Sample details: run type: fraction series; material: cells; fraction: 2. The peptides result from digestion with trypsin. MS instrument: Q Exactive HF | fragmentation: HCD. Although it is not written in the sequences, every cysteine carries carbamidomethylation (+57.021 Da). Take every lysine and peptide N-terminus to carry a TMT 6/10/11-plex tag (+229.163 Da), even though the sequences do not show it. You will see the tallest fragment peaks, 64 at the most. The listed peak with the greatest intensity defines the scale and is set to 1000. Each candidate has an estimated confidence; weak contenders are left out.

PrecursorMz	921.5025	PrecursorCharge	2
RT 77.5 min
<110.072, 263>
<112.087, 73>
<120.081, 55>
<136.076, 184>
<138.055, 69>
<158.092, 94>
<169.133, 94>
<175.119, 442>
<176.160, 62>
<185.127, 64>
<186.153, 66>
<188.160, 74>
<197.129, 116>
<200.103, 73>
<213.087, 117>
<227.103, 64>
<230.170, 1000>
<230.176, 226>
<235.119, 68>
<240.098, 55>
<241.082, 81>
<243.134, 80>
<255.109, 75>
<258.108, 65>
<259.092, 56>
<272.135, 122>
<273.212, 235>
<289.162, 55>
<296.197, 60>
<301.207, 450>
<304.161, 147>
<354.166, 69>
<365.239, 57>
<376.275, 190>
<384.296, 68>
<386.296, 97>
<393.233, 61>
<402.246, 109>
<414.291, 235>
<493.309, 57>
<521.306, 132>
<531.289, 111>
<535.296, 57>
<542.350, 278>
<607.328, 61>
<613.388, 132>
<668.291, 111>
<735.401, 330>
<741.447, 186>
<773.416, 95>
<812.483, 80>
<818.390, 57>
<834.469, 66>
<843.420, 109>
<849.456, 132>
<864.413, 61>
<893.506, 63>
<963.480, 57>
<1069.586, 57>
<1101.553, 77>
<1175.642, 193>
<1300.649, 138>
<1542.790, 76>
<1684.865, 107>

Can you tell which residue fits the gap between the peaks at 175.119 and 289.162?
The gap equals 114.043 and corresponds to asparagine (N), which has a residue mass of 114.043.

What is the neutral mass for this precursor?
1840.990 Da. Working: subtract the proton mass 1.00728 from the m/z, then multiply by 2.

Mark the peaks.
112.09,Imm-R-NH3
158.09,y1-NH3+
175.12,y1+
230.17,intact tag
272.14,y2-NH3+
273.21,a1+
289.16,y2+
301.21,b1+
386.30,a2+
402.25,y3+
414.29,b2+
531.29,y4+
542.35,b3+
613.39,b4+
741.45,b5+
773.42,y6+
812.48,b6+
1069.59,b8+
1101.55,y9+
1300.65,y11+

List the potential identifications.
1) ALQAQAQELEELNR (99%)
Further peaks fit a co-eluting peptide: YCDPVVLTYQAER, 2+, precursor 921.97. Ions: y2+ 304.16, b3+ 668.29, b5+ 864.41, b6+ 963.48, y10+ 1175.64